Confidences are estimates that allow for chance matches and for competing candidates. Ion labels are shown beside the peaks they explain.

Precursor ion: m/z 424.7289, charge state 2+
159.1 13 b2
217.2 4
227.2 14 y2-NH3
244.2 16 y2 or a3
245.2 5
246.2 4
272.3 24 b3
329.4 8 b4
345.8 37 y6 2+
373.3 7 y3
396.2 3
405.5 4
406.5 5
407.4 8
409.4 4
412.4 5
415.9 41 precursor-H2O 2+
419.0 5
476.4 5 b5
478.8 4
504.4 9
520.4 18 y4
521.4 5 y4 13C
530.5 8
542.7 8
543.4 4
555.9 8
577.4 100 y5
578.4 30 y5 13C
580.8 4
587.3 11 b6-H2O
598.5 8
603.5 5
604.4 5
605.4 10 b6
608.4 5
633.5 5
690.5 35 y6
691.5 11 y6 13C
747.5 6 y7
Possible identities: {"TGLGFEPK": "99%"}
Molecular formula: C39H61N9O12
Error: -0.8 ppm
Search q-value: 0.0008
Observed mass: 847.443 Da
Order taken from the database: P7-K8

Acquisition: Species in the dataset: Bathymodiolus thermophilus and Bathymodiolus azoricus. Sample conditions: material: gill tissue. Enzymatic digestion was performed using trypsin. Fragment masses are of low resolution, good to about 0.5 m/z.